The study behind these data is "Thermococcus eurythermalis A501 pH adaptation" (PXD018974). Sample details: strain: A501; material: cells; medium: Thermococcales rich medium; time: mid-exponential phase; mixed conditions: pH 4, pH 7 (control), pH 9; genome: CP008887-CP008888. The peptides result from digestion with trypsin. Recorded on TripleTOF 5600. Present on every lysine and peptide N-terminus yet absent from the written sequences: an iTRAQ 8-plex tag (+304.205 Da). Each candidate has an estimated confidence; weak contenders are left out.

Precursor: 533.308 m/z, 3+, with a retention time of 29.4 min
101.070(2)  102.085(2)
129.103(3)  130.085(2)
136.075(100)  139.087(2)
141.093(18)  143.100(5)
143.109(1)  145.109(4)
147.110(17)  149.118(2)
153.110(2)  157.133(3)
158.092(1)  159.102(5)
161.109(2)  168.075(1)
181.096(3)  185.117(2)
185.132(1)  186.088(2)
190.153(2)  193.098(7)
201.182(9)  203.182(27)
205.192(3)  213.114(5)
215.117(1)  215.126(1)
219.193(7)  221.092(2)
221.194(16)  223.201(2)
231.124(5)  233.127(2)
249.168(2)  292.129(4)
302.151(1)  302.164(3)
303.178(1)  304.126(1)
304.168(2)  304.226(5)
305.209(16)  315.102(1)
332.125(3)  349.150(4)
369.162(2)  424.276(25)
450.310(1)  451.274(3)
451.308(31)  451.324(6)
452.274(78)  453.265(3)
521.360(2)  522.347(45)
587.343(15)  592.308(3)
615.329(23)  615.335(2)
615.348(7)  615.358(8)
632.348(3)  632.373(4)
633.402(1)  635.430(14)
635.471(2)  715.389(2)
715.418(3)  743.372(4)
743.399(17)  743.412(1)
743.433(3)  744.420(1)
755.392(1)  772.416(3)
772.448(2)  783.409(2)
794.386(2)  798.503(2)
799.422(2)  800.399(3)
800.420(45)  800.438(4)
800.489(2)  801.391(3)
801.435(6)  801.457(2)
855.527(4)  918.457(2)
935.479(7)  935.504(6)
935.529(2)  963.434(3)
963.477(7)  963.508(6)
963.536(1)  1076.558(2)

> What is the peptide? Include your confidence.
FYQGYLAK - high, 99%

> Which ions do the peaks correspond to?
- y1, 451.324
- y2, 522.347
- y3, 635.430
- y4, 798.503
- y5, 855.527
- b1, 452.274
- b2, 615.348
- b3, 743.399
- b4, 800.420
- b5, 963.477
- b6, 1076.558
- b4-17, 783.409
- a1, 424.276
- a2, 587.343
- a3, 715.418
- a4, 772.416
- a5, 935.479
- int. QG-28, 158.092
- int. QG, 186.088
- int. GY-28, 193.098
- int. GY, 221.092
- int. YQ, 292.129
- int. YQG, 349.150
- imm Q, 101.070
- imm Y, 136.075
- whole tag, 305.209

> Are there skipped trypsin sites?
Count: 0.

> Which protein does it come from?
Small ribosomal subunit protein uS3 (rps3, A0A097QTF2), residues 146 to 153.

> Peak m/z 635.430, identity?
m/z 635.430 is assigned as y3, that is, the last 3 residues (LAK), charge 1+.

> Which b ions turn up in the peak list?
b1, b2, b3, b4, b5 and b6.